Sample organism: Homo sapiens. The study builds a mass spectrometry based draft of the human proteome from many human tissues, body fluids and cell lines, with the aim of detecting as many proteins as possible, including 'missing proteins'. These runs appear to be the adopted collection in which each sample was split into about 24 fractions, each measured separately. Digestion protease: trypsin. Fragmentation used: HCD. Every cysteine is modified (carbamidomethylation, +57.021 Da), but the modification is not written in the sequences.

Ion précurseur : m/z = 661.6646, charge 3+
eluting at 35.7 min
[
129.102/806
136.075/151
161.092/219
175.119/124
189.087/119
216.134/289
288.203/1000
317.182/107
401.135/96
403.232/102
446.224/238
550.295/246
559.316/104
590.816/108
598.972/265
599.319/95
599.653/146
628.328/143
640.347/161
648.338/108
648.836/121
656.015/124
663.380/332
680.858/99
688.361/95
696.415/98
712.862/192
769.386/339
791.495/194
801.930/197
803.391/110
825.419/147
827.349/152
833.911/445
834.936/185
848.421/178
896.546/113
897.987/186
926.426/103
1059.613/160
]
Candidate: TSKELEDM[Oxidation]NQKLFDLR
Reliability: 0.99
Mass error: -3.0 ppm
Organism: Homo sapiens
Order not shown by the fragments: T1-S2, M8-K11
Fragment ions: 161.09 is a2+, 175.12 is y1+, 189.09 is b2+, 216.13 is internal SK, 288.20 is y2+, 317.18 is b3+, 403.23 is y3+, 446.22 is b4+, 550.30 is y4+, 559.32 is b5+, 590.82 is y9++, 598.97 is y14+++, 663.38 is y5+, 688.36 is b6+, 769.39 is y12++, 803.39 is b7+, 833.91 is y13++